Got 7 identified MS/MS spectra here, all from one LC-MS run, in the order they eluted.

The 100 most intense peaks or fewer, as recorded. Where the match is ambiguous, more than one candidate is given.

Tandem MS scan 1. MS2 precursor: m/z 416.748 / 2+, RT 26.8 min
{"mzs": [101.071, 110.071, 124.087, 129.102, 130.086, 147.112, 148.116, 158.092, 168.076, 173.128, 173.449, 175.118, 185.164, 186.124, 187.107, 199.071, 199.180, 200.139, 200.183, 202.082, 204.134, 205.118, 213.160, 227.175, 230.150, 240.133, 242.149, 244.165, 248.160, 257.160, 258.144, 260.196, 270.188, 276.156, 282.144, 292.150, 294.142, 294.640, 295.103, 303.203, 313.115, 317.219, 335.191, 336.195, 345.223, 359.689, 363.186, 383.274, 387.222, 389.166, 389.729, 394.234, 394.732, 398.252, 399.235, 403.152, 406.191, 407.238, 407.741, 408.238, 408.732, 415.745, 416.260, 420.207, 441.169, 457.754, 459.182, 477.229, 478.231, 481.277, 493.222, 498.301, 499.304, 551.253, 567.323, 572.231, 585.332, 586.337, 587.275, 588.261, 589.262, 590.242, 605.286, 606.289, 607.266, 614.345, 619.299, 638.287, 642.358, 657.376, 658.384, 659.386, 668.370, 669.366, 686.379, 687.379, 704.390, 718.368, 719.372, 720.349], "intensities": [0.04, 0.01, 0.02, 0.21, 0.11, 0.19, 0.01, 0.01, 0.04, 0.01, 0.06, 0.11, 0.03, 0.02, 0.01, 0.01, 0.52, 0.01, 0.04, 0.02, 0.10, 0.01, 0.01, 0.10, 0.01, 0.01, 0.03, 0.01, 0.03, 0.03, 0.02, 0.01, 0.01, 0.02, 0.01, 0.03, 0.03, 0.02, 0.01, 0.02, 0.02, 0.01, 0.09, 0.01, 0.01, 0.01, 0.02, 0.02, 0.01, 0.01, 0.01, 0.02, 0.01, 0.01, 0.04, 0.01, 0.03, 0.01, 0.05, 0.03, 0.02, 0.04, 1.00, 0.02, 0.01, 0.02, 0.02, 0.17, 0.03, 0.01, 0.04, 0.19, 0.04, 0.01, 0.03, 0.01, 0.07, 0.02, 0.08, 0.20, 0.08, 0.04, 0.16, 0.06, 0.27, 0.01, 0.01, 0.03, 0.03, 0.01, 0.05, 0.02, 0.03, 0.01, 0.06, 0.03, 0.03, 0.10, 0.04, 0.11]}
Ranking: {"RILDSTK": "confident"}
Fragment assignments: 147.11 -> y1+ +K, 248.16 -> y2+ +T, 335.19 -> y3+ +S, 270.19 -> b2+ +RI, 383.27 -> b3+ +L, 498.30 -> b4+ +D, 585.33 -> b5+ +S, 686.38 -> b6+ +T, 129.10 -> y1-H2O+, 130.09 -> y1-NH3+, 230.15 -> y2-H2O+, 481.28 -> b4-NH3+, 567.32 -> b5-H2O+, 668.37 -> b6-H2O+, 658.38 -> a6+, 407.74 -> prec-H2O++, 148.12 -> y1+ isotope, 336.20 -> y3+ isotope, 499.30 -> b4+ isotope, 586.34 -> b5+ isotope, 659.39 -> a6+ isotope, 687.38 -> b6+ isotope

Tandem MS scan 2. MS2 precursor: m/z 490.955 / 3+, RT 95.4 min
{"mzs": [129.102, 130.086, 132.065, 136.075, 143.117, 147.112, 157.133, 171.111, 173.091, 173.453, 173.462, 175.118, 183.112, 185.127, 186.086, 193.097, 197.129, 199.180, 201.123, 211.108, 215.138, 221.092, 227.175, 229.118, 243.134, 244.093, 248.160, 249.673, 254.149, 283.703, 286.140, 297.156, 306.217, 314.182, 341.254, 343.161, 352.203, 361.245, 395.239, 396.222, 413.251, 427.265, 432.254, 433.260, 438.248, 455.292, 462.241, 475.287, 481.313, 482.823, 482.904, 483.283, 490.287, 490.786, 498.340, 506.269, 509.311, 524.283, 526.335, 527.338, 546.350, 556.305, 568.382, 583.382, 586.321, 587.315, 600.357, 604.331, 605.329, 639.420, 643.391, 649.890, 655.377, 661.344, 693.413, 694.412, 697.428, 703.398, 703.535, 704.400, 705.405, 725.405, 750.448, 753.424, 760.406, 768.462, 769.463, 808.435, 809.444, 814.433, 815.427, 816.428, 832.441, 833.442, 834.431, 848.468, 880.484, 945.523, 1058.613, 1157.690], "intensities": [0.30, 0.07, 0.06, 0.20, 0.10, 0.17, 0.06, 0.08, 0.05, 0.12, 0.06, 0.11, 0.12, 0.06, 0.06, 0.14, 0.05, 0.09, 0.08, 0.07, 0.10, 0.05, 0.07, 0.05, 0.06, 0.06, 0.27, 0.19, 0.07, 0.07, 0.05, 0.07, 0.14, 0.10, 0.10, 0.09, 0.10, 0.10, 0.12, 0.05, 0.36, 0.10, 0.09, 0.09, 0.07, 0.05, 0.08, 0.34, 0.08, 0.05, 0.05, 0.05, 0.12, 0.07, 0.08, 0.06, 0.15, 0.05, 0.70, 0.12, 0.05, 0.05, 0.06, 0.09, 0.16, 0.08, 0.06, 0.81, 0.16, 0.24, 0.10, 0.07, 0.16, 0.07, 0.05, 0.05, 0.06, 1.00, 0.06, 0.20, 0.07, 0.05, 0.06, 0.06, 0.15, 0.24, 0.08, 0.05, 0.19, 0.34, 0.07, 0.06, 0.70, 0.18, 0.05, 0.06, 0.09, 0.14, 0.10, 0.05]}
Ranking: {"ANKVILEVENLTK": "confident"}
Fragment assignments: 147.11 -> y1+ +K, 248.16 -> y2+ +T, 361.25 -> y3+ +L, 475.29 -> y4+ +N, 604.33 -> y5+ +E, 703.40 -> y6+ +V, 352.20 -> y6++, 832.44 -> y7+ +E, 945.52 -> y8+ +L, 1058.61 -> y9+ +I, 643.39 -> y11++ +KV, 186.09 -> b2+ +AN, 314.18 -> b3+ +K, 413.25 -> b4+ +V, 526.34 -> b5+ +I, 639.42 -> b6+ +L, 768.46 -> b7+ +E, 129.10 -> y1-H2O+, 130.09 -> y1-NH3+, 586.32 -> y5-H2O+, 814.43 -> y7-H2O+, 297.16 -> b3-NH3+, 395.24 -> b4-H2O+, 396.22 -> b4-NH3+, 509.31 -> b5-NH3+, 750.45 -> b7-H2O+, 498.34 -> a5+, 197.13 -> int LT-H2O, 199.18 -> int IL-CO, 201.12 -> int EV-CO, 211.11 -> int EV-H2O, 215.14 -> int LT, 227.18 -> int IL, 229.12 -> int EV, 243.13 -> int LE, 244.09 -> int EN, 341.25 -> int KVI, 343.16 -> int VEN, 527.34 -> b5+ isotope, 605.33 -> y5+ isotope, 704.40 -> y6+ isotope, 705.41 -> y6+ 2nd isotope, 769.46 -> b7+ isotope, 833.44 -> y7+ isotope

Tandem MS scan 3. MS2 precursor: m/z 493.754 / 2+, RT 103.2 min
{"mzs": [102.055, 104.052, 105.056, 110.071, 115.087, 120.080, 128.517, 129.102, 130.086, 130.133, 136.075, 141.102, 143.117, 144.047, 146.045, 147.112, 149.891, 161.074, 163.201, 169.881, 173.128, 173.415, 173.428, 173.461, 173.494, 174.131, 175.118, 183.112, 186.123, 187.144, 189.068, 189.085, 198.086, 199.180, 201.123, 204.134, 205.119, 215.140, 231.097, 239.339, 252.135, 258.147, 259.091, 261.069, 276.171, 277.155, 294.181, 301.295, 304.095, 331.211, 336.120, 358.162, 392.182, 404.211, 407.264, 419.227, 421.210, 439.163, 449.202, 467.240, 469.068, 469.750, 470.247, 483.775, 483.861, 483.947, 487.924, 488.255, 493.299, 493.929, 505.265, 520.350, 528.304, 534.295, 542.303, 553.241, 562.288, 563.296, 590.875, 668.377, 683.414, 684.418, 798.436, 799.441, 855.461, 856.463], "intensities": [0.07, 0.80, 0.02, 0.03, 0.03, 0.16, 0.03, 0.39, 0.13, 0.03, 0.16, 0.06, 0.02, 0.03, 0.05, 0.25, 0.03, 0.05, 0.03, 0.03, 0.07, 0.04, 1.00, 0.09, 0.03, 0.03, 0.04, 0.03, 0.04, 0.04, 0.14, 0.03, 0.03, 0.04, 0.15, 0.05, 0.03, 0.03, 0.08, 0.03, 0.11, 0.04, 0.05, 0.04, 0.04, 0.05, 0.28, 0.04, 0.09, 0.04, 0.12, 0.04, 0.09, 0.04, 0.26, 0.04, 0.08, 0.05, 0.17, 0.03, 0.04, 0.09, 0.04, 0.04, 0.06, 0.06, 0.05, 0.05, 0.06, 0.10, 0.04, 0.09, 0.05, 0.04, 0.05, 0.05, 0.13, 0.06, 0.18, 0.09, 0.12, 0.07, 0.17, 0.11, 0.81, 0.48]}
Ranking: {"MGDYILFK": "confident"}
Fragment assignments: 147.11 -> y1+ +K, 294.18 -> y2+ +F, 407.26 -> y3+ +L, 520.35 -> y4+ +I, 683.41 -> y5+ +Y, 798.44 -> y6+ +D, 855.46 -> y7+ +G, 189.07 -> b2+ +MG, 304.10 -> b3+ +D, 129.10 -> y1-H2O+, 130.09 -> y1-NH3+, 276.17 -> y2-H2O+, 277.16 -> y2-NH3+, 419.23 -> y7-H2O++, 161.07 -> a2+, 336.12 -> int GDY, 392.18 -> int DYI, 449.20 -> int GDYI, 505.27 -> int DYIL, 104.05 -> M immonium, 120.08 -> F immonium, 136.08 -> Y immonium, 105.06 -> M immonium isotope, 684.42 -> y5+ isotope, 799.44 -> y6+ isotope, 856.46 -> y7+ isotope

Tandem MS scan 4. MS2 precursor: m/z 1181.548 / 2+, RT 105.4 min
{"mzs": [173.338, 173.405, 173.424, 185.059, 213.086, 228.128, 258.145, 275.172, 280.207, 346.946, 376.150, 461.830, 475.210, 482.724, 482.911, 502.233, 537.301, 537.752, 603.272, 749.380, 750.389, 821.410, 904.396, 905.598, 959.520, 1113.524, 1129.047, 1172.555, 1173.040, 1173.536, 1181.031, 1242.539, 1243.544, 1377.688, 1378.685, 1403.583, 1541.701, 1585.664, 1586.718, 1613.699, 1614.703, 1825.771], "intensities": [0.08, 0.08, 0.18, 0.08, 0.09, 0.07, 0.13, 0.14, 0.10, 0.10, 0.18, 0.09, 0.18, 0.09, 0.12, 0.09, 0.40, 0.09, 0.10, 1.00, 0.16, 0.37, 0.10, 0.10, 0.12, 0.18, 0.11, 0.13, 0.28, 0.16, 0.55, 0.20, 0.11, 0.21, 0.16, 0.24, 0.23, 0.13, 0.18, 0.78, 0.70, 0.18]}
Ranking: {"RFTTLSDYEEC[+58.0055]PIPDYVQK": "probable"}
Fragment assignments: 275.17 -> y2+ +QK, 537.30 -> y4+ +YV, 749.38 -> y6+ +PD, 959.52 -> y8+ +PI, 1541.70 -> y12+, 821.41 -> b7+, 1113.52 -> b9+ +YE, 1242.54 -> b10+ +E, 1403.58 -> b11+ +C[+58.0055], 1613.70 -> b13+ +PI, 1825.77 -> b15+ +PD, 258.15 -> y2-NH3+, 904.40 -> b15-H2O++, 1172.56 -> prec-H2O++, 1173.04 -> prec-NH3++, 213.09 -> int PD, 376.15 -> int PDY, 603.27 -> int PDYVQ, 750.39 -> y6+ isotope, 1173.54 -> prec-NH3++ isotope, 1243.54 -> b10+ isotope, 1614.70 -> b13+ isotope

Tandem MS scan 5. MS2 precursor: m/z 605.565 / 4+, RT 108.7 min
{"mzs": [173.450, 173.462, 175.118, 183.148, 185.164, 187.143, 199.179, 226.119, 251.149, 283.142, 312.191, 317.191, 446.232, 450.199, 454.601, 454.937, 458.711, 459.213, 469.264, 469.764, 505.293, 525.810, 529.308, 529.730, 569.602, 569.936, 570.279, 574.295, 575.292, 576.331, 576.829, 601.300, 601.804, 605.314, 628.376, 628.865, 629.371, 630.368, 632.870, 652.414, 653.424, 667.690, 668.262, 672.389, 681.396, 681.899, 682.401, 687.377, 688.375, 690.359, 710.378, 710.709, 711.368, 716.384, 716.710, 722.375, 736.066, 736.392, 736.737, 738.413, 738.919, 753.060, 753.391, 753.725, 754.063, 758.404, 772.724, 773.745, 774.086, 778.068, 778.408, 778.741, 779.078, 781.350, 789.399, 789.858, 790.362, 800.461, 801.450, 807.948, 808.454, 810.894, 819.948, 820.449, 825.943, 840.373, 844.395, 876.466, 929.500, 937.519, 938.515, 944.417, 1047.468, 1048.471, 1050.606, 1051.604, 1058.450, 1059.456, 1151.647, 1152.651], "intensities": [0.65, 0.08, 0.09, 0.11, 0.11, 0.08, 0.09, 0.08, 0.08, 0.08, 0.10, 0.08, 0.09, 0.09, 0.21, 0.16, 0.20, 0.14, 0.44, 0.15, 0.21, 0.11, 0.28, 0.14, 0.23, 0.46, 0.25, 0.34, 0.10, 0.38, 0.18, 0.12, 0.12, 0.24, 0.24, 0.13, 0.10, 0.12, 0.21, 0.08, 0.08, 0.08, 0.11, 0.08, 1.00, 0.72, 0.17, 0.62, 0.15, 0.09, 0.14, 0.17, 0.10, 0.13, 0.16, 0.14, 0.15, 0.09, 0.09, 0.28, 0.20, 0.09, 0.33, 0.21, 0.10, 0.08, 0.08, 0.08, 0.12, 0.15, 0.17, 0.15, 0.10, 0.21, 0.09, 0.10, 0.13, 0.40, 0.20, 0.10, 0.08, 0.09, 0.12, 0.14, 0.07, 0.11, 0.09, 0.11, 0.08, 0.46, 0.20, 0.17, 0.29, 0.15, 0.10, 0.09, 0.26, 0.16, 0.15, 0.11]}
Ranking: {"SGQEEHLYNPLTIHLLQEAAR": "confident"}
Fragment assignments: 175.12 -> y1+ +R, 317.19 -> y3+ +AA, 446.23 -> y4+ +E, 574.30 -> y5+ +Q, 687.38 -> y6+ +L, 800.46 -> y7+ +L, 937.52 -> y8+ +H, 469.26 -> y8++, 1050.61 -> y9+ +I, 525.81 -> y9++, 1151.65 -> y10+ +T, 576.33 -> y10++, 632.87 -> y11++ +L, 681.40 -> y12++ +P, 454.60 -> y12+++, 738.41 -> y13++ +N, 819.95 -> y14++ +Y, 716.38 -> y18+++, 778.07 -> y20+++ +GQ, 668.26 -> b6+, 781.35 -> b7+ +L, 944.42 -> b8+ +Y, 1058.45 -> b9+ +N, 529.73 -> b9++, 672.39 -> y12-H2O++, 601.30 -> prec-NH3++++, 251.15 -> int HL, 312.19 -> int PLT, 454.94 -> y12+++ isotope, 469.76 -> y8++ isotope, 576.83 -> y10++ isotope, 681.90 -> y12++ isotope, 682.40 -> y12++ 2nd isotope, 688.38 -> y6+ isotope, 738.92 -> y13++ isotope, 778.41 -> y20+++ isotope, 778.74 -> y20+++ 2nd isotope, 779.08 -> y20+++ 3rd isotope, 820.45 -> y14++ isotope, 938.52 -> y8+ isotope, 1051.60 -> y9+ isotope, 1059.46 -> b9+ isotope, 1152.65 -> y10+ isotope

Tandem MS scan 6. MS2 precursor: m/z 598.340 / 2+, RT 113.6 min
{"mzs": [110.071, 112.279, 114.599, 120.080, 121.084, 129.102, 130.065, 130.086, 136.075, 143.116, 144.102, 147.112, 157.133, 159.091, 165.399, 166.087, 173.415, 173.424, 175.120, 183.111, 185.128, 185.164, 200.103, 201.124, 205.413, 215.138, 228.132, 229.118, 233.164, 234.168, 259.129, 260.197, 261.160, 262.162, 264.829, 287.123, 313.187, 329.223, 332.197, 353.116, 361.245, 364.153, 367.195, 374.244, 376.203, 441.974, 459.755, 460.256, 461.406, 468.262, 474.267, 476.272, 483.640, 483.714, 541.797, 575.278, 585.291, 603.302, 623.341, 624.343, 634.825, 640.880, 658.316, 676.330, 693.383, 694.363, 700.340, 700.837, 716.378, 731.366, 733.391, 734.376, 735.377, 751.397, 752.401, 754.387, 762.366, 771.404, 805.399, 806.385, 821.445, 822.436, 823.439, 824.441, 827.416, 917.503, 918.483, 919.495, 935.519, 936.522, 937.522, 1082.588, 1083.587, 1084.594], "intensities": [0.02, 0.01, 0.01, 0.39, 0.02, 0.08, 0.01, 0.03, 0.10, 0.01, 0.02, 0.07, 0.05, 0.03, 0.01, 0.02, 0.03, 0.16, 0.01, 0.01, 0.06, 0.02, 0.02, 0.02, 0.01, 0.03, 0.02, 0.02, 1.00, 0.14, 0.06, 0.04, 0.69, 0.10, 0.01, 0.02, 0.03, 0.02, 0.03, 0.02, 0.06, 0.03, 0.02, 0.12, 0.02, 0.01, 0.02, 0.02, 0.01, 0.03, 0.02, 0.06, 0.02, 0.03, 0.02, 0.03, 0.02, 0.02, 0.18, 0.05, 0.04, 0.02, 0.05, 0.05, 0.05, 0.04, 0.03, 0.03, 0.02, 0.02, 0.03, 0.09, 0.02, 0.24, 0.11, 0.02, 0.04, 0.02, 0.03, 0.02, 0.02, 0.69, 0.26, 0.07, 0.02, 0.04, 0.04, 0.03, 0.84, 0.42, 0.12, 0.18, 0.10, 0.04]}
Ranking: {"IFLAQFDTIK": "confident"}
Fragment assignments: 147.11 -> y1+ +K, 260.20 -> y2+ +I, 361.25 -> y3+ +T, 476.27 -> y4+ +D, 623.34 -> y5+ +F, 751.40 -> y6+ +Q, 376.20 -> y6++, 822.44 -> y7+ +A, 935.52 -> y8+ +L, 468.26 -> y8++, 1082.59 -> y9+ +F, 541.80 -> y9++, 261.16 -> b2+ +IF, 374.24 -> b3+ +L, 129.10 -> y1-H2O+, 130.09 -> y1-NH3+, 733.39 -> y6-H2O+, 734.38 -> y6-NH3+, 367.20 -> y6-H2O++, 917.50 -> y8-H2O+, 459.76 -> y8-NH3++, 233.16 -> a2+, 157.13 -> int LA-CO, 185.13 -> int LA, 200.10 -> int AQ, 215.14 -> int TI, 313.19 -> int LAQ, 332.20 -> int FLA, 364.15 -> int FDT, 460.26 -> int FLAQ, 120.08 -> F immonium, 121.08 -> F immonium isotope, 234.17 -> a2+ isotope, 262.16 -> b2+ isotope, 624.34 -> y5+ isotope, 735.38 -> y6-NH3+ isotope, 752.40 -> y6+ isotope, 823.44 -> y7+ isotope, 824.44 -> y7+ 2nd isotope, 936.52 -> y8+ isotope, 937.52 -> y8+ 2nd isotope, 1083.59 -> y9+ isotope, 1084.59 -> y9+ 2nd isotope

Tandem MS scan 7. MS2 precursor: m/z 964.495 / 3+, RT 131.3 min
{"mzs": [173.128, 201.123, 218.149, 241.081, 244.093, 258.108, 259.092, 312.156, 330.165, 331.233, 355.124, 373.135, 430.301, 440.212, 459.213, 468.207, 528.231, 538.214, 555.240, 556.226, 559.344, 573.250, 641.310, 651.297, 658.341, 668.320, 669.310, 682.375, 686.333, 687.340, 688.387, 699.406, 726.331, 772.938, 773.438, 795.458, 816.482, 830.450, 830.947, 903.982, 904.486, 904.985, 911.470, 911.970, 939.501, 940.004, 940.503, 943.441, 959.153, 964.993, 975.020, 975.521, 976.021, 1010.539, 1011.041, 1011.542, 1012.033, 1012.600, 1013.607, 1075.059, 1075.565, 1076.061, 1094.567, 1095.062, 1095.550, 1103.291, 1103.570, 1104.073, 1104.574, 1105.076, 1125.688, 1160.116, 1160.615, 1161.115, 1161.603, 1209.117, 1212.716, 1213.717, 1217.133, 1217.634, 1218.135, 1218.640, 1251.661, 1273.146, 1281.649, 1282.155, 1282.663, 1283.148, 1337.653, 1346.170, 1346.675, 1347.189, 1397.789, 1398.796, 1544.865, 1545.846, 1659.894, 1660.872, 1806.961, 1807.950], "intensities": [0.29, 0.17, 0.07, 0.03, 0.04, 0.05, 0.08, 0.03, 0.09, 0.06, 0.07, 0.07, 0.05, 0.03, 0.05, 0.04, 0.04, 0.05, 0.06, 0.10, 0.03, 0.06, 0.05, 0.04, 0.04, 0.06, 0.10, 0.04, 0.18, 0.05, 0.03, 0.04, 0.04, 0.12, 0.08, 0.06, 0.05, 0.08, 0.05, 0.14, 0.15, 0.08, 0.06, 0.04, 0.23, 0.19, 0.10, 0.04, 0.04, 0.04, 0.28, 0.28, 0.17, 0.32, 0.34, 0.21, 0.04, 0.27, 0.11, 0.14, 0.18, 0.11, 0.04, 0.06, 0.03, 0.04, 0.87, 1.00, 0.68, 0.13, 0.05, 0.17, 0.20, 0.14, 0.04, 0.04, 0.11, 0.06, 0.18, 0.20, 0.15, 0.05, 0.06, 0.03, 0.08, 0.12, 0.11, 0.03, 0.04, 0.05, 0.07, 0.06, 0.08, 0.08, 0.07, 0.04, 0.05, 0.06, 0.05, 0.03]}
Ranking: {"SLEENLGEAAAFDFGQSLPVKEEVLAK": "confident"}
Fragment assignments: 218.15 -> y2+ +AK, 331.23 -> y3+ +L, 430.30 -> y4+ +V, 559.34 -> y5+ +E, 688.39 -> y6+ +E, 816.48 -> y7+ +K, 1012.60 -> y9+ +PV, 1125.69 -> y10+ +L, 1212.72 -> y11+ +S, 1397.79 -> y13+ +GQ, 699.41 -> y13++, 1544.87 -> y14+ +F, 772.94 -> y14++, 1659.89 -> y15+ +D, 830.45 -> y15++, 1806.96 -> y16+ +F, 903.98 -> y16++, 939.50 -> y17++ +A, 975.02 -> y18++ +A, 1010.54 -> y19++ +A, 1075.06 -> y20++ +E, 1103.57 -> y21++ +G, 1160.12 -> y22++ +L, 1217.13 -> y23++ +N, 1281.65 -> y24++ +E, 1346.17 -> y25++ +E, 201.12 -> b2+ +SL, 330.17 -> b3+ +E, 459.21 -> b4+ +E, 573.25 -> b5+ +N, 686.33 -> b6+ +L, 943.44 -> b9+ +GEA, 1337.65 -> b25++, 1094.57 -> y21-H2O++, 1095.06 -> y21-NH3++, 1273.15 -> y24-NH3++, 312.16 -> b3-H2O+, 555.24 -> b5-H2O+, 556.23 -> b5-NH3+, 668.32 -> b6-H2O+, 669.31 -> b6-NH3+, 726.33 -> b7-NH3+, 173.13 -> a2+, 658.34 -> a6+, 241.08 -> int EE-H2O, 244.09 -> int EN, 258.11 -> int GEA, 259.09 -> int EE, 355.12 -> int EEN-H2O, 373.14 -> int EEN, 682.38 -> int PVKEEV, 687.34 -> b6+ isotope, 773.44 -> y14++ isotope, 830.95 -> y15++ isotope, 904.49 -> y16++ isotope, 904.99 -> y16++ 2nd isotope, 940.00 -> y17++ isotope, 940.50 -> y17++ 2nd isotope, 975.52 -> y18++ isotope, 976.02 -> y18++ 2nd isotope, 1011.04 -> y19++ isotope, 1011.54 -> y19++ 2nd isotope, 1013.61 -> y9+ isotope, 1075.57 -> y20++ isotope, 1076.06 -> y20++ 2nd isotope, 1104.07 -> y21++ isotope, 1104.57 -> y21++ 2nd isotope, 1105.08 -> y21++ 3rd isotope, 1160.62 -> y22++ isotope, 1161.12 -> y22++ 2nd isotope, 1213.72 -> y11+ isotope, 1217.63 -> y23++ isotope, 1218.14 -> y23++ 2nd isotope, 1218.64 -> y23++ 3rd isotope, 1282.16 -> y24++ isotope, 1282.66 -> y24++ 2nd isotope, 1346.68 -> y25++ isotope, 1398.80 -> y13+ isotope, 1807.95 -> y16+ isotope

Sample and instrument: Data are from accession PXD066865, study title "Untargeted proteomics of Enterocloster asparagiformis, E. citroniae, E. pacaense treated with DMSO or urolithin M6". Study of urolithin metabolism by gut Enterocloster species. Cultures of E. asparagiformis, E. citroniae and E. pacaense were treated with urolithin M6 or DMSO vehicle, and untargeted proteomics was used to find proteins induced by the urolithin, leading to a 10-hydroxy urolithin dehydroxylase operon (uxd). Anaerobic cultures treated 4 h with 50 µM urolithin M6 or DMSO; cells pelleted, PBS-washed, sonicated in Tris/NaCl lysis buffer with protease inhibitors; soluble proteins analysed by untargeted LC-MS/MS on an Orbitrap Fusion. Sample details: material: cell lysate; treatment: vehicle (DMSO); time: 4 h. The peptides come from proteins digested with trypsin. Acquisition was done on Orbitrap Fusion.